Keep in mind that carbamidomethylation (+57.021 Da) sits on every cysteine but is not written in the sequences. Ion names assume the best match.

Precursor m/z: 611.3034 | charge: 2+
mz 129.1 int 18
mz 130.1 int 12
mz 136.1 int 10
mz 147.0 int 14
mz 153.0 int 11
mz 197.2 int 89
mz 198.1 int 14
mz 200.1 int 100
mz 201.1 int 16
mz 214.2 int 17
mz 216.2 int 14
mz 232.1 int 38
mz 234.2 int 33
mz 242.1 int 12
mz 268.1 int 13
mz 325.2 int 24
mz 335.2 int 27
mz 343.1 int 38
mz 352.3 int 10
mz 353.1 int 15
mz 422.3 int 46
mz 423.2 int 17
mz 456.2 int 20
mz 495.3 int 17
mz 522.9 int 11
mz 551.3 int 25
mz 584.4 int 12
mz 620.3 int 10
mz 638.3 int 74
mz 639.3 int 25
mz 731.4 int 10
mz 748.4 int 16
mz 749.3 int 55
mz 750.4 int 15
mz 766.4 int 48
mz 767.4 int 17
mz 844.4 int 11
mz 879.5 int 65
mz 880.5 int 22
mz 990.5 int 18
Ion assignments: b2-H2O (197.2), y6 (638.3), y8 (879.5), y7-NH3 (749.3), y7 (766.4), y4 (422.3), b3 (343.1), y2 (234.2), y3 (335.2), y6 iso1 (639.3), y5 (551.3), b3-H2O (325.2), y8 iso1 (880.5), b4 (456.2), y1-H2O (129.1), y9-NH3 (990.5), y4 iso1 (423.2), y7 iso1 (767.4), y7-H2O (748.4), y7-NH3 iso1 (750.4), y1 (147.0), y2-H2O (216.2), b5 (584.4), y6-H2O (620.3)
Peptide matches:
1. [Acetyl]-TAQLQSESTSK (confidence 99%)
Mods: acetylation on the N-terminus | Precursor error: +3.1 ppm | Matched intensity: 70% | Bonds covered: 8 of 10 | Observed mass: 1220.592 Da

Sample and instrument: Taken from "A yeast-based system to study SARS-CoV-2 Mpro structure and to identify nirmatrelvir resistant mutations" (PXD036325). Species listed for the study: Saccharomyces cerevisiae and Caenorhabditis elegans. Spectra from Orbitrap Fusion Lumos. Fragment tolerance: 0.5 m/z.